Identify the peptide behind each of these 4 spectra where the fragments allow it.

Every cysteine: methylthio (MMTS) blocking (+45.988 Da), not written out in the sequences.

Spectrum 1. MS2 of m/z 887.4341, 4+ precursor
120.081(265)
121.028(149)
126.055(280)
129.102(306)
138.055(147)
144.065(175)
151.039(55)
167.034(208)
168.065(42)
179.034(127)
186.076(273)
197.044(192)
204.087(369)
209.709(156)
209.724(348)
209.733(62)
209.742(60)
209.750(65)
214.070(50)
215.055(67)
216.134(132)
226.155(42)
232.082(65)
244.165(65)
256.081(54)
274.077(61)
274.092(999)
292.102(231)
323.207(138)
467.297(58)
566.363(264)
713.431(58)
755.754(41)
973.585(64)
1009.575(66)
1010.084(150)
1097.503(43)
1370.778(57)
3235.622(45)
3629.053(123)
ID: no confident match
Neutral mass: 3545.707 Da

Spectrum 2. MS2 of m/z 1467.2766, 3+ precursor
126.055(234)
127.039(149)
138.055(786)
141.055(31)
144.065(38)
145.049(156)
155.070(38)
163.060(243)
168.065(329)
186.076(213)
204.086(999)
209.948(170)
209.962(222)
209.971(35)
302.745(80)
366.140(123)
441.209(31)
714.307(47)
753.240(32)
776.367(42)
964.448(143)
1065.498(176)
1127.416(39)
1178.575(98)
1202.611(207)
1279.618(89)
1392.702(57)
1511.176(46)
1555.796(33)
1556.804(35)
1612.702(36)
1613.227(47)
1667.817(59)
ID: TPQNSADCTYN[Glycan:HexNAc2Hex6]LSSTLTLTSTQYNSHK (confidence 0.90)
Neutral mass: 4398.808 Da
Identified fragments:
138.06: HexNAc fragment
144.07: HexNAc fragment
168.07: HexNAc-2H2O
186.08: HexNAc-H2O
204.09: HexNAc
366.14: HexHexNAc
441.21: b4+
714.31: b7+
776.37: y6+
964.45: y8+
1065.50: y9+
1127.42: b10+
1178.58: y10+
1279.62: y11+
1392.70: y12+
1511.18: Y0++
1612.70: Y1++
1667.82: y15+

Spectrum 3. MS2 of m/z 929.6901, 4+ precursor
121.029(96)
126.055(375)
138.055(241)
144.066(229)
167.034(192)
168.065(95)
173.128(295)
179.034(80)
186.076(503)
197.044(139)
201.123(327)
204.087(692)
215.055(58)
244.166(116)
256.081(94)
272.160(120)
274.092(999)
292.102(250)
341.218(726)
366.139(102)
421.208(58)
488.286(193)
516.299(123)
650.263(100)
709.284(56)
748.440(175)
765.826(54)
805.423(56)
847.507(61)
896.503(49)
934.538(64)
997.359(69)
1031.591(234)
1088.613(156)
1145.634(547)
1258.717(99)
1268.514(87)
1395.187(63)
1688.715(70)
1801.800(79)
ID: no peptide assigned
Neutral mass: 3714.731 Da

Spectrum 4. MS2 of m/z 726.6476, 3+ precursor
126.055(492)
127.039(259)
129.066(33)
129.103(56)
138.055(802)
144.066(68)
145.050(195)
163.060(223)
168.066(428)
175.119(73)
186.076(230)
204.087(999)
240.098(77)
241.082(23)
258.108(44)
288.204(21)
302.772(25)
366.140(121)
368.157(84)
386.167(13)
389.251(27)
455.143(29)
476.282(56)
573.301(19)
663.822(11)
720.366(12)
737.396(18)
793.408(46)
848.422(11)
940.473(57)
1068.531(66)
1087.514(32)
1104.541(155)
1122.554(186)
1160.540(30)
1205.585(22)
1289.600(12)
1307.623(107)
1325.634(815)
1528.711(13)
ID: EQQFN[Glycan:HexNAc2Hex4]STIR at M+1 (confidence 0.90)
Neutral mass: 2176.921 Da (M+1 peak)
Identified fragments:
138.06: HexNAc fragment
144.07: HexNAc fragment
168.07: HexNAc-2H2O
175.12: y1+
186.08: HexNAc-H2O
204.09: HexNAc
240.10: b2-H2O+
241.08: b2-NH3+
258.11: b2+
288.20: y2+
366.14: HexHexNAc
368.16: b3-H2O+
386.17: b3+
389.25: y3+
476.28: y4+
573.30: y5-NH3+
720.37: y6-NH3+
737.40: y6+
848.42: y7-NH3+
1122.55: Y0+
1325.63: Y1+
1528.71: Y2+

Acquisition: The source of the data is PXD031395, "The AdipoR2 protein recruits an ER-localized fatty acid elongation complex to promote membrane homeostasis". Species in the dataset: Caenorhabditis elegans and Homo sapiens. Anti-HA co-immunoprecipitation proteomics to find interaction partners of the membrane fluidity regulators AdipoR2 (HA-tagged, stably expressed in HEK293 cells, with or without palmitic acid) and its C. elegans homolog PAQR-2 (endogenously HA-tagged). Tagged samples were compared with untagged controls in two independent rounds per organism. Cleavage enzyme: trypsin. Which fragmentation method? HCD.